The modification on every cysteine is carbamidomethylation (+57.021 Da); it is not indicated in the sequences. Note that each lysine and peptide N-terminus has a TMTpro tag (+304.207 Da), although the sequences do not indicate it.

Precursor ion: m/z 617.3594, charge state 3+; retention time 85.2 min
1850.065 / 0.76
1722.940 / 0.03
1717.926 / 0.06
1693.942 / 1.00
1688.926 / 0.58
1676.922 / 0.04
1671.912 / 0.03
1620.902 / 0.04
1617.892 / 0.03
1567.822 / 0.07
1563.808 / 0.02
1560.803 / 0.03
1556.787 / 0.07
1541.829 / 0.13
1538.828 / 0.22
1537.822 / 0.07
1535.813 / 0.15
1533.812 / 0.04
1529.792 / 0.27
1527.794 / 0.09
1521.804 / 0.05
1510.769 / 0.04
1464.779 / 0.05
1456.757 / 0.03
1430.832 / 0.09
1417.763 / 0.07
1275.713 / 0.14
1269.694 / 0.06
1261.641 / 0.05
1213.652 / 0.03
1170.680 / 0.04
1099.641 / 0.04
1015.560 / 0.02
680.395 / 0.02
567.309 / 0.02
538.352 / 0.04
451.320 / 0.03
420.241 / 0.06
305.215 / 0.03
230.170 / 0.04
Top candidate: unassigned

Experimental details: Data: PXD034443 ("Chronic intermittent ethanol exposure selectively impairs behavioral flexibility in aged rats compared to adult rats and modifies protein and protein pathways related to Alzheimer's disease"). Species sampled: Rattus norvegicus. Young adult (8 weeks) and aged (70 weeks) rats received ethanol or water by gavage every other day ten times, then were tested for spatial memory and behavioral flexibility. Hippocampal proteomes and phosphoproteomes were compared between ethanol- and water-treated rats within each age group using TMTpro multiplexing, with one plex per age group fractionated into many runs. Sample conditions: material: hippocampus; time: young adult (8 weeks old at start); tmt mix: ethanol gavage and water gavage rats; fraction: 15. The protein sample was treated with trypsin for digestion. Spectra from Q Exactive HF.